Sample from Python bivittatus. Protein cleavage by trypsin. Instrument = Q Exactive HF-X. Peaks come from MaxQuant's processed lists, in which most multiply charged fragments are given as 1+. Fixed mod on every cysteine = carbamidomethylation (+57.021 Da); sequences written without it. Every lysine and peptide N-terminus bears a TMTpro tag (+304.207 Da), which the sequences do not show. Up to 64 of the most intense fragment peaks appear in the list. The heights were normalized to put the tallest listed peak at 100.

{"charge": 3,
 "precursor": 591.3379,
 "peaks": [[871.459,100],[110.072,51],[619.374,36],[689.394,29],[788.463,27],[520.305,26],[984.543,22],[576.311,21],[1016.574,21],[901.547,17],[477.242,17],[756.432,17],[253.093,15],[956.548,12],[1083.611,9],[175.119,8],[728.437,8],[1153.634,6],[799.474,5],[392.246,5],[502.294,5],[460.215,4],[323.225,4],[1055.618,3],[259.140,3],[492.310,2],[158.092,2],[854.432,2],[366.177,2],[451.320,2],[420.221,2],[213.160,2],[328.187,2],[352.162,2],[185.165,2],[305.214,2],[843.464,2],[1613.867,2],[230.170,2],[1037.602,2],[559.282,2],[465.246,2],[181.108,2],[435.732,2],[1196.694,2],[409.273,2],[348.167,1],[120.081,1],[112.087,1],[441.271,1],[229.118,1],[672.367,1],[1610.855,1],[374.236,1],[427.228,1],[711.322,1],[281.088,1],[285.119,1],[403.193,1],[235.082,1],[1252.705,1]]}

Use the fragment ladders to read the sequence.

The precursor at m/z 591.3379 with charge 3+ has a neutral mass of 1770.992 Da.

In the y series, reading runs from the C-terminus and begins at water plus a proton (19.018):
y1 175.119: +156.101 = R
y? 420.221: +245.102 = a gap that fits M + N (order open)
y? 477.242: +57.021 = G
y? 576.311: +99.069 = V
y? 689.394: +113.083 = L/I
y? 788.463: +99.069 = V
y? 901.547: +113.084 = L/I
y? 1016.574: +115.027 = D
y? 1153.634: +137.060 = H
y? 1252.705: +99.071 = V
Gap between the last y ion and the whole peptide (MH+): 519.29 = a gap that fits N + T, or Q + S, after taking off the terminal +304.21 (order open)

b ions, from the N-terminus, starting at a proton (1.007):
b1 392.246: +391.239 = S with the terminal +304.21
b2 520.305: +128.059 = Q
b3 619.374: +99.069 = V
b4 756.432: +137.058 = H
b5 871.459: +115.027 = D
b6 984.543: +113.084 = L/I
b7 1083.611: +99.068 = V
b8 1196.694: +113.083 = L/I

The steps fix SQVHDLVLVG[gap 245.102]R, where a mass stands for residues that they leave open. Each L may be isoleucine.

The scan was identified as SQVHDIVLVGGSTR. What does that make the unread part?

245.102 Da is GST, whose residues add up to 245.101.
Its calculated mass is 1770.991 Da, and the precursor gives 1770.992.

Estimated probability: 99%
Ion assignments:
- 110.07: immonium H
- 112.09: immonium R-NH3
- 158.09: y(1)-NH3
- 175.12: y(1)
- 185.17: int IV-CO
- 213.16: int IV
- 229.12: int DI
- 253.09: int HD
- 259.14: y(2)-NH3
- 305.21: tag ion
- 328.19: int DIV
- 352.16: int VHD
- 366.18: int HDI
- 392.25: b(1)
- 403.19: y(4)-NH3
- 420.22: y(4)
- 427.23: b(5)-H2O^2+
- 441.27: int DIVL
- 460.22: y(5)-NH3
- 465.25: int VHDI
- 477.24: y(5)
- 492.31: a(2)
- 502.29: b(2)-H2O
- 520.31: b(2)
- 559.28: y(6)-NH3
- 576.31: y(6)
- 619.37: b(3)
- 672.37: y(7)-NH3
- 689.39: y(7)
- 728.44: a(4)
- 756.43: b(4)
- 788.46: y(8)
- 843.46: a(5)
- 854.43: b(5)-NH3
- 871.46: b(5)
- 901.55: y(9)
- 956.55: a(6)
- 984.54: b(6)
- 1016.57: y(10)
- 1055.62: a(7)
- 1083.61: b(7)
- 1153.63: y(11)
- 1196.69: b(8)
- 1252.71: y(12)